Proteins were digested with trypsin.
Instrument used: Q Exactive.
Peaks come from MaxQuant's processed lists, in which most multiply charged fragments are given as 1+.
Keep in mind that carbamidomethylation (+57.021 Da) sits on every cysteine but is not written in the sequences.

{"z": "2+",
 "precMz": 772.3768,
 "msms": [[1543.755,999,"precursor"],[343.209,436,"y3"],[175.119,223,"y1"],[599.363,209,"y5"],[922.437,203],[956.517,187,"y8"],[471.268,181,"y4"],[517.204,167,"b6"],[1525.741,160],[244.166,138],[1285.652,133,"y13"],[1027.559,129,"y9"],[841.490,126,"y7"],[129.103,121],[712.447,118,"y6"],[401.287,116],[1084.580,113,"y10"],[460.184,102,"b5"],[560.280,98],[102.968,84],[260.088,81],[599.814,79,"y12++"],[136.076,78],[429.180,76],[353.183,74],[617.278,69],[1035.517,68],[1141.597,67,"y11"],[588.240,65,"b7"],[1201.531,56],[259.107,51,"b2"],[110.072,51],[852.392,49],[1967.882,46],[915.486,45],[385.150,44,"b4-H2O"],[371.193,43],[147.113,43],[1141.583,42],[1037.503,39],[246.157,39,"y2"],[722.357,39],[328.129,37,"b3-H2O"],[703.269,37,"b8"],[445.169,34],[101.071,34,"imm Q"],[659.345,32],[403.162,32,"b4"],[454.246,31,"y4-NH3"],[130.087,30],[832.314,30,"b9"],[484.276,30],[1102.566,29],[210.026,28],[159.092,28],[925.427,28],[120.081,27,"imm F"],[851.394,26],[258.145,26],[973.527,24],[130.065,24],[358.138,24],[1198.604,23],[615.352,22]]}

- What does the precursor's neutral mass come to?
  A neutral mass of 1542.739 Da follows from (m/z − 1.00728) × 2.

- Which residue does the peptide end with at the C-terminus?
  R = arginine.

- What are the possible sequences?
  - [Gln->pyro-Glu]-QFSGGGADEIKQPAR, near certain, 99%

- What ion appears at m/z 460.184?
  m/z 460.184 is due to b5, that is, the first 5 residues (QFSGG), charge 1+.

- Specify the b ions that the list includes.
  b2, b4, b5, b6, b7, b8 and b9.

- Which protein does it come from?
  ER membrane protein complex subunit 7 beta-sandwich domain-containing protein (Tb07.27M11.530, Q57WS1), residues 215 to 229.